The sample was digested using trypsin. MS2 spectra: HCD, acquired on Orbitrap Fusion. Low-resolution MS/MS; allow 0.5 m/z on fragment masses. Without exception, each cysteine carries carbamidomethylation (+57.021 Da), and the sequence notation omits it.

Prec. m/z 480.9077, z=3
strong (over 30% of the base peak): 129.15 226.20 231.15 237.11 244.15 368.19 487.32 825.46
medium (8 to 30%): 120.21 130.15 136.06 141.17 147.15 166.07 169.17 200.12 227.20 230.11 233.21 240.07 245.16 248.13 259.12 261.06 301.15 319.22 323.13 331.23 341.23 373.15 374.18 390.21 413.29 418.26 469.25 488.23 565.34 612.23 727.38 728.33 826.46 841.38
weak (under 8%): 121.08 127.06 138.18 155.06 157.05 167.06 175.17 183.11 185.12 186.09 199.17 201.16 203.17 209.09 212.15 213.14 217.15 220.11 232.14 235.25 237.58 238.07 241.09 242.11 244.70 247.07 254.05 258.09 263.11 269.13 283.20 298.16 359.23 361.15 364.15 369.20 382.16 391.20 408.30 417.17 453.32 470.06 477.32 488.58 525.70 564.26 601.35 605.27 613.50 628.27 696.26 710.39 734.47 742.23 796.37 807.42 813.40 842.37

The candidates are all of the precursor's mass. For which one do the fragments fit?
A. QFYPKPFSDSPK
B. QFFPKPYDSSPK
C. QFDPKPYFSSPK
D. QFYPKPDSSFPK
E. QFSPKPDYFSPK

It is C, QFDPKPYFSSPK. Series b and y, matched ions: 5 for A, 7 for B, 14 for C, 8 for D and 5 for E.

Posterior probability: 0.99
Explained peaks: immonium F 120.21, y1-H2O 129.15, immonium Y 136.06, y1 147.15, y2-H2O 226.20, y2 244.15, a2 248.13, b2-NH3 259.12, y3 331.23, b3-H2O 373.15, y7 2+ 413.29, y4 418.26, y8 2+ 477.32, y5 565.34, y7 825.46, y7 M+1 826.46